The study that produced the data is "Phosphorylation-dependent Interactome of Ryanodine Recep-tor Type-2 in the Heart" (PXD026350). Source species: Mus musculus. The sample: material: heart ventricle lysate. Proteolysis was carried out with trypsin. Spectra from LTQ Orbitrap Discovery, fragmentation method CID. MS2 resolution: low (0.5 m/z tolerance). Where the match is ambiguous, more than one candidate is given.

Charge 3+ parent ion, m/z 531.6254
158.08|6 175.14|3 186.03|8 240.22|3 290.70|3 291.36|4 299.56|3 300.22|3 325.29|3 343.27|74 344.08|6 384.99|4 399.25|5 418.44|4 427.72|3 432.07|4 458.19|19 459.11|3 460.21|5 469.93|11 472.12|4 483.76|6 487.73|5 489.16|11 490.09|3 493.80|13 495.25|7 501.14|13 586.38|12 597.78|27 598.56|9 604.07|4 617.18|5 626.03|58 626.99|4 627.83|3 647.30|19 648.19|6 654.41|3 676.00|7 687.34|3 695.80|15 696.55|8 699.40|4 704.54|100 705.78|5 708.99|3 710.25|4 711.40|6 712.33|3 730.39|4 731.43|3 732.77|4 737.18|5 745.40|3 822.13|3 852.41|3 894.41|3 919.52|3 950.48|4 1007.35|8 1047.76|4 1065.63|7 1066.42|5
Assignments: y1 +R at 175.14, y3 +PA at 343.27, y4 +D at 458.19, y5 +K at 586.38, y6 +L at 699.40, y8 +GY at 919.52, y8²⁺ at 460.21, y10²⁺ +FK at 597.78, y11²⁺ +V at 647.30, y12²⁺ +N at 704.54, y12³⁺ at 469.93, y13³⁺ +A at 493.80, b2 +[Carbamidomethyl]-GA at 186.03, b3 +N at 300.22, b4 +V at 399.25, b8 at 894.41, b9 +L at 1007.35, b11²⁺ +KD at 626.03, y12-NH3²⁺ or y12-H2O²⁺ at 695.80, y4 isotope at 459.11
Peptide candidates: {"[Carbamidomethyl]-GANVFKGYLKDPAR": "70%"}
Precursor neutral mass: 1591.854 Da